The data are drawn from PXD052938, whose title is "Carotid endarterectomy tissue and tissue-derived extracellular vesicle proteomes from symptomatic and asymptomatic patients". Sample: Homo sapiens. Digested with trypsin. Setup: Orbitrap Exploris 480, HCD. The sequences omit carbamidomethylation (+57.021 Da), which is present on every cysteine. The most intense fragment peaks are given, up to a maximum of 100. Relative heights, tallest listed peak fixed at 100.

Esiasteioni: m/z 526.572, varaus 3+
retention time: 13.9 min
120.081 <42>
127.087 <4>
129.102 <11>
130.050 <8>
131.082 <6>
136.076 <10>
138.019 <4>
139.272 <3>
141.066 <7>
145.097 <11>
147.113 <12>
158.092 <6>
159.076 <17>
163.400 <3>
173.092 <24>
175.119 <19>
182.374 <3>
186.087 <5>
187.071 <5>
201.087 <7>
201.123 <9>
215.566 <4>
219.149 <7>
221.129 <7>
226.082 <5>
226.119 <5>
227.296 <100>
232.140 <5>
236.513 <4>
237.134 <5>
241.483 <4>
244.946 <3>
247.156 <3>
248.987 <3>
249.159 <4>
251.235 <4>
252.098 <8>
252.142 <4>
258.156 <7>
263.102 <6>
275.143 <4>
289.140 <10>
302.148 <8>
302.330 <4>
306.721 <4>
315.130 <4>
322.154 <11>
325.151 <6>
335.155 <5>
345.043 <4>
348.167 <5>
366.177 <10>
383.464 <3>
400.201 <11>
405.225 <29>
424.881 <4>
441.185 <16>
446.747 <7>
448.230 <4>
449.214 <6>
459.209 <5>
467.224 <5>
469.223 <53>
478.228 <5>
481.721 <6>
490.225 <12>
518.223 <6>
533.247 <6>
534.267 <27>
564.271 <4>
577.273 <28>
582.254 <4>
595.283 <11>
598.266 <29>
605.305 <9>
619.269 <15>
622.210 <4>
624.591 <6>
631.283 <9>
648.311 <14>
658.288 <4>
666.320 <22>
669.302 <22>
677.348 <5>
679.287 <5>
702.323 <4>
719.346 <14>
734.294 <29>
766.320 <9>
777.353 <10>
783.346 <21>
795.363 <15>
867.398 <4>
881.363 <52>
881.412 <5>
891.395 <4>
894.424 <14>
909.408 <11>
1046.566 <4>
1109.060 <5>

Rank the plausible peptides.
EVHTQAENAEFM[+15.9949]R - 99%

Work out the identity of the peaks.
120.081 = imm(F), 158.092 = y1-17, 175.119 = y1, 201.123 = a2, 258.156 = y2-64, 289.140 = b5-18(2+), 315.130 = AEN internal, 322.154 = y2, 325.151 = b6-17(2+), 335.155 = y5(2+), 348.167 = b3-18, 366.177 = b3, 405.225 = y3-64, 449.214 = b4-18, 467.224 = b4, 469.223 = y3, 481.721 = b9-18(2+), 534.267 = y4-64, 577.273 = b5-18, 595.283 = b5, 598.266 = y4, 605.305 = y5-64, 648.311 = b6-18, 666.320 = b6, 669.302 = y5, 719.346 = y6-64, 766.320 = y6-17, 777.353 = b7-18, 783.346 = y6, 795.363 = b7, 881.412 = a8, 891.395 = b8-18, 909.408 = b8
Apparently also in the isolation window: ATFDEEEGR [z=2] - 173.092 = b2, 232.140 = y2, 490.225 = y4, 619.269 = y5, 734.294 = y6, 881.363 = y7